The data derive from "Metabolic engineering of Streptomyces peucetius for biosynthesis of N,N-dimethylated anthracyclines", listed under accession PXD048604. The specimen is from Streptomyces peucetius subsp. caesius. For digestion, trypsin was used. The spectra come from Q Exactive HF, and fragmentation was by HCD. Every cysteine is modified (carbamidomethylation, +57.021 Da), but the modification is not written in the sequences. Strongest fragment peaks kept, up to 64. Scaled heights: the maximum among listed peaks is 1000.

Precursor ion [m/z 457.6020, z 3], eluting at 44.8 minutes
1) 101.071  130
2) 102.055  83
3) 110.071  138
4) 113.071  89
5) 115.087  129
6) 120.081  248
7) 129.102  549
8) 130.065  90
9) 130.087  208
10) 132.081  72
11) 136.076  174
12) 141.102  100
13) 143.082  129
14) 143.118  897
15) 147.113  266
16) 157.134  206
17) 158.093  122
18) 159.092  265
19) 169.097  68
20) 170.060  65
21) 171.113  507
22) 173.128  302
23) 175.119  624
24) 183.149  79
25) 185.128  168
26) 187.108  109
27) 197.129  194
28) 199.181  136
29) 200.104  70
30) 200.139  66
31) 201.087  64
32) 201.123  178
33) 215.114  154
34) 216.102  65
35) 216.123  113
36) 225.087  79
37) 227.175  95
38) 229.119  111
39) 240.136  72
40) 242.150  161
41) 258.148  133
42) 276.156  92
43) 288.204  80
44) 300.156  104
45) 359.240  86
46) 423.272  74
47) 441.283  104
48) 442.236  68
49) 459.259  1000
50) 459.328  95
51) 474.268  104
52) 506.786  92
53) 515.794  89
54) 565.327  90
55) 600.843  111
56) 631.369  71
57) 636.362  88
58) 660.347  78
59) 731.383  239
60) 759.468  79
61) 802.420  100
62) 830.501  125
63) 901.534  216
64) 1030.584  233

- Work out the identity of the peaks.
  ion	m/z
y1	147.113
y2	276.156
y5	631.369
y6	759.468
y7	830.501
y8	901.534
y9	1030.584
y9++	515.794
y10++	565.327
y11++	600.843
y12++	636.362
b2	171.113
b3	242.150
y1-H2O	129.102
y1-NH3	130.087
y2-H2O	258.148
y9-H2O++	506.786
a2	143.118
int. AVE	300.156
immonium E	102.055

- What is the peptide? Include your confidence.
  VAAVEAAKEILEK - near certain
Probable second peptide in the scan: LAAWDALR, 2+, precursor 458.26. Ions: y1 175.119, b2 185.128, y2 288.204, y3 359.240, y4 474.268, y5 660.347, y6 731.383, y7 802.420